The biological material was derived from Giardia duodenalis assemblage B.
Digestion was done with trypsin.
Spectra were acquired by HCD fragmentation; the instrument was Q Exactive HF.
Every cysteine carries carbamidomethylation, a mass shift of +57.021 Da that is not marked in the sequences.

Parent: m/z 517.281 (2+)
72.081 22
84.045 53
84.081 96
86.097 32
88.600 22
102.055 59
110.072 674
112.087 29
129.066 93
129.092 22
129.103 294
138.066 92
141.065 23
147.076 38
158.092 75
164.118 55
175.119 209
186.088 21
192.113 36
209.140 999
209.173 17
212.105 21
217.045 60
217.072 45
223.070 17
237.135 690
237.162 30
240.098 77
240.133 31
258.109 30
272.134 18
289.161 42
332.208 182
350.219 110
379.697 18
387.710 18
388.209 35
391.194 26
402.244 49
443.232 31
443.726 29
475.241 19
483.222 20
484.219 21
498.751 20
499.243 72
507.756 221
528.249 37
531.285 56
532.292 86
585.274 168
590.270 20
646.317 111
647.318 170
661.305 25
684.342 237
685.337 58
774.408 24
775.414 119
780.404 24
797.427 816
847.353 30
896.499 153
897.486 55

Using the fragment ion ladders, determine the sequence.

The precursor, m/z 517.281 with charge state 2+, has neutral mass 1032.547 Da.

Reading from the C-terminal end, the y series starts at water plus a proton (19.018):
y1 175.119: +156.101 = R
y3 391.194: +216.075 = possibly D + T, or E + S (order not shown)
y4 528.249: +137.055 = H
y5 585.274: +57.025 = G
y6 684.342: +99.068 = V
y7 797.427: +113.085 = L/I
y8 896.499: +99.072 = V
MH+ minus the last y ion: 137.06 = H

b fragments, read from the N-terminus, starting with one proton (1.007):
b2 237.135: +236.128 = possibly H + V (order not shown)
b3 350.219: +113.084 = L/I

So far the sequence reads HVLVGH[gap 216.075]R, with masses in place of the unread parts. L stands for leucine or isoleucine, which have the same mass.

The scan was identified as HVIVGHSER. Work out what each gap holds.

216.075 Da is SE, whose residues add up to 216.075.
The peptide's calculated mass is 1032.546 Da.

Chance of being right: 99%
Labelled peaks: imm V = 72.081 | imm E-H2O = 84.045 | imm L/I = 86.097 | imm E = 102.055 | imm H = 110.072 | imm R-NH3 = 112.087 | y1-NH3 = 158.092 | y1 = 175.119 | a2 = 209.140 | b2 = 237.135 | b3-H2O = 332.208 | b3 = 350.219 | y3 = 391.194 | y4 = 528.249 | y5 = 585.274 | y6 = 684.342 | y7-NH3 = 780.404 | y7 = 797.427 | y8 = 896.499